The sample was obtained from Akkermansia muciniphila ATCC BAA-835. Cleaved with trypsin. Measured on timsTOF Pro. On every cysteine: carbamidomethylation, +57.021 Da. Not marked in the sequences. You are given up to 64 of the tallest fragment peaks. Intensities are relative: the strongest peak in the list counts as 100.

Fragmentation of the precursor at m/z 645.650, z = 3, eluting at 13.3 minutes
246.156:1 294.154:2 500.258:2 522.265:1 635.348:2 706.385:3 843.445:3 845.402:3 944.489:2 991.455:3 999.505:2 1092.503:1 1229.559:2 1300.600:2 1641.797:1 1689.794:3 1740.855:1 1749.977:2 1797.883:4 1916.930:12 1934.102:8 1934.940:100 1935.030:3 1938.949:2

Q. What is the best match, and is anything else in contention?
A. {"HGVEVIAHTGSNSVWDAR": 0.99}

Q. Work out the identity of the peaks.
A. p at 1934.940; y17 at 1797.883; b16 at 1689.794; b7 at 706.385; b8 at 843.445; y9 at 991.455; b16^2 at 845.402; y11 at 1229.559; b9 at 944.489; b3 at 294.154; b6 at 635.348; y12 at 1300.600; y2 at 246.156; b5 at 522.265; y15 at 1641.797; y16 at 1740.855; y10 at 1092.503

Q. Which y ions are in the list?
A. y2, y9, y10, y11, y12, y15, y16 and y17.